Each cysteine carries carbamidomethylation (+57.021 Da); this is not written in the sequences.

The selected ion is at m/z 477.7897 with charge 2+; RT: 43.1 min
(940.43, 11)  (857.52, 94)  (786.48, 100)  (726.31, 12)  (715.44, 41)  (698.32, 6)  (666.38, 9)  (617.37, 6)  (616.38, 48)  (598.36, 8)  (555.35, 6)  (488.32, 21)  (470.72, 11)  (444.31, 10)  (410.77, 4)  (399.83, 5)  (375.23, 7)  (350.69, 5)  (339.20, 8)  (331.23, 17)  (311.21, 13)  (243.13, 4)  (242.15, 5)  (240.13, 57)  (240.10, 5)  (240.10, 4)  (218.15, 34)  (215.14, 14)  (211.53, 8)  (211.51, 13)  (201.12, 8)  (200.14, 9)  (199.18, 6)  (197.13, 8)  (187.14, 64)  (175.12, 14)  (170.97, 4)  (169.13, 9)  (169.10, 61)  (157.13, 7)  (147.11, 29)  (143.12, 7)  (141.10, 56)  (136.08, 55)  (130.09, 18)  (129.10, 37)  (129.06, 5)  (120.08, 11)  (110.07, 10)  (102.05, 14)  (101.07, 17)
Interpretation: PAAVQLTVR (99%)
Chemical formula: C42H75N13O12
Precursor error: -1.0 ppm
Intensity explained: 62%
Neutral mass: 953.565 Da
Peak annotations: {"y1": 175.12, "y3": 375.23, "y4": 488.32, "y5": 616.38, "y6": 715.44, "y7": 786.48, "y8": 857.52, "b2": 169.10, "b3": 240.13, "b4": 339.20, "y5-H2O": 598.36, "a2": 141.10, "a4": 311.21, "int. LT-CO": 187.14, "int. LT-H2O": 197.13, "int. TV": 201.12, "int. LT": 215.14, "int. QL": 242.15, "immonium Q": 101.07}

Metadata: The study covers Mus musculus and Rattus norvegicus. Sample conditions: material: brain plasma membrane-enriched fraction; genotype: TRPC1 knockout; treatment: affinity purification with anti-TRPC1 antibodies (1A+1B); extract: solubilised in ComplexioLyte CL-91. Enzyme: trypsin.